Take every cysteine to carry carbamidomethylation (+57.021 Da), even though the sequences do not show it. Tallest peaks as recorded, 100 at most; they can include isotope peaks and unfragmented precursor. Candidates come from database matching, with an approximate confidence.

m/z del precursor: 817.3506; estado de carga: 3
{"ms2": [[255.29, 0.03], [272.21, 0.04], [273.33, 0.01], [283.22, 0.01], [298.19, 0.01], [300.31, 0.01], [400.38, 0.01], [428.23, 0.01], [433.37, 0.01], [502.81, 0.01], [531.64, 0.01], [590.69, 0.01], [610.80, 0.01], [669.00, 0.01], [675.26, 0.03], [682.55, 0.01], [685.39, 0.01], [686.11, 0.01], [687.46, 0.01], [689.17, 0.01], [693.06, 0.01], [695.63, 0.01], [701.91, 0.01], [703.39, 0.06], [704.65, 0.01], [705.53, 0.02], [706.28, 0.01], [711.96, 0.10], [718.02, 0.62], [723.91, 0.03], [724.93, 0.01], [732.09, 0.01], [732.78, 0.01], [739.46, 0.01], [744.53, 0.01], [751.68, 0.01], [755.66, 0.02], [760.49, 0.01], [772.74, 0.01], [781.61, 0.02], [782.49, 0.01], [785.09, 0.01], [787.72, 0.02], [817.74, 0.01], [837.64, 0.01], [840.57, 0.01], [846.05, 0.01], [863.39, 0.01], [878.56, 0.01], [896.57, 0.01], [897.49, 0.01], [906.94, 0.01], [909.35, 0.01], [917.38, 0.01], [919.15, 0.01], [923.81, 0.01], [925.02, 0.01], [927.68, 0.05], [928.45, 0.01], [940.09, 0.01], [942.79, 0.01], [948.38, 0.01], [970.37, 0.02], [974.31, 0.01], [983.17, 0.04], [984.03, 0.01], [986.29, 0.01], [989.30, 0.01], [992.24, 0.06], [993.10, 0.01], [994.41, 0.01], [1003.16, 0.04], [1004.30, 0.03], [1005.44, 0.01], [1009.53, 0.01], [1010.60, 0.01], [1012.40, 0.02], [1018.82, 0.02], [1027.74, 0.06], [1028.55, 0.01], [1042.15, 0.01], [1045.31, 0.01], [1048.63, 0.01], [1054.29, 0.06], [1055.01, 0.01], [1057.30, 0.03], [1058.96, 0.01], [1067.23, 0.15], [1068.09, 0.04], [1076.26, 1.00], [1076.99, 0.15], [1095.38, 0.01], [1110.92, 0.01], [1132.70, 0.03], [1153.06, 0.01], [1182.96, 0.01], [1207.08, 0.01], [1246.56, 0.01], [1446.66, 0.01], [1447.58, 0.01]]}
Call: WLPAEYEDGFSLPYGWTPGVK + a calcium ion in place of two protons (+37.947 Da) (site open) (probable)
Organism: Homo sapiens
Measured neutral mass: 2449.030 Da
Assigned peaks: 1076.26 -> y19 2+, 1067.23 -> y19-H2O 2+, 992.24 -> y17 2+, 1027.74 -> y18 2+, 927.68 -> y16 2+, 272.21 -> a2, 983.17 -> y17-H2O 2+, 723.91 -> b12 2+, 1132.70 -> y20 2+

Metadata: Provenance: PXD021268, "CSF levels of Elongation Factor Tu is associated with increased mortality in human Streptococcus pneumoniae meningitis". This sample is of Homo sapiens origin. Sample details: material: cerebrospinal fluid; clinical group: pneumococcal meningitis; time: hospital admission, before antibiotics. The enzyme used for digestion was trypsin. The fragmentation method was CID, and the measurements were made on LTQ Orbitrap. Fragment tolerance: 0.5 m/z.